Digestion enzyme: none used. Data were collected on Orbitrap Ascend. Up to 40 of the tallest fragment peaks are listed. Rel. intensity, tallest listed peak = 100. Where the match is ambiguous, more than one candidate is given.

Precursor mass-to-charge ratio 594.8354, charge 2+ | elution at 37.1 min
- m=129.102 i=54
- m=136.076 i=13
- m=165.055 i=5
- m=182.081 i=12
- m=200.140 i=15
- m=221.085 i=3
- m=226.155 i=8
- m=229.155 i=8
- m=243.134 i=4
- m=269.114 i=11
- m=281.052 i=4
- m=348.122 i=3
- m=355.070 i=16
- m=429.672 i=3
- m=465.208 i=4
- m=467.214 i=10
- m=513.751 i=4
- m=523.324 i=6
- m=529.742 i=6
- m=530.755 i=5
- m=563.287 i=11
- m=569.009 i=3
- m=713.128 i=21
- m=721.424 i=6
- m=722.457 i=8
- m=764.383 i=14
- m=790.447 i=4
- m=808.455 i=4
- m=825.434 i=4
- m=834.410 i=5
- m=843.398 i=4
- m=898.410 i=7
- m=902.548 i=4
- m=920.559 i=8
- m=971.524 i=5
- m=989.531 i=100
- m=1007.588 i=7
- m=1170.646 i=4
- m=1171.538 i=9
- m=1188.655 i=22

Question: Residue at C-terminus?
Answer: Y (tyrosine).

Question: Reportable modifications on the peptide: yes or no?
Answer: No, nothing to report.

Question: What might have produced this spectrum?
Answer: AKPKPLSPTSY
Conf.: 0.99
Alternative assignments: nothing close

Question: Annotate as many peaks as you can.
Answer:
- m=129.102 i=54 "?"
- m=136.076 i=13 "immonium Y"
- m=165.055 i=5 "?"
- m=182.081 i=12 "y1"
- m=200.140 i=15 "b2"
- m=221.085 i=3 "?"
- m=226.155 i=8 "internal KP"
- m=229.155 i=8 "?"
- m=243.134 i=4 "?"
- m=269.114 i=11 "y2"
- m=281.052 i=4 "?"
- m=348.122 i=3 "?"
- m=355.070 i=16 "?"
- m=429.672 i=3 "?"
- m=465.208 i=4 "?"
- m=467.214 i=10 "y4"
- m=513.751 i=4 "?"
- m=523.324 i=6 "internal PKPLS"
- m=529.742 i=6 "?"
- m=530.755 i=5 "?"
- m=563.287 i=11 "?"
- m=569.009 i=3 "?"
- m=713.128 i=21 "?"
- m=721.424 i=6 "?"
- m=722.457 i=8 "b7"
- m=764.383 i=14 "y7"
- m=790.447 i=4 "?"
- m=808.455 i=4 "?"
- m=825.434 i=4 "?"
- m=834.410 i=5 "?"
- m=843.398 i=4 "?"
- m=898.410 i=7 "?"
- m=902.548 i=4 "b9-H2O"
- m=920.559 i=8 "b9"
- m=971.524 i=5 "y9-H2O"
- m=989.531 i=100 "y9"
- m=1007.588 i=7 "b10"
- m=1170.646 i=4 "?"
- m=1171.538 i=9 "?"
- m=1188.655 i=22 "?"

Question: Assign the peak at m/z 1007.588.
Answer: You are looking at b10 at m/z 1007.588, which corresponds to the first 10 residues (AKPKPLSPTS), charge 1+.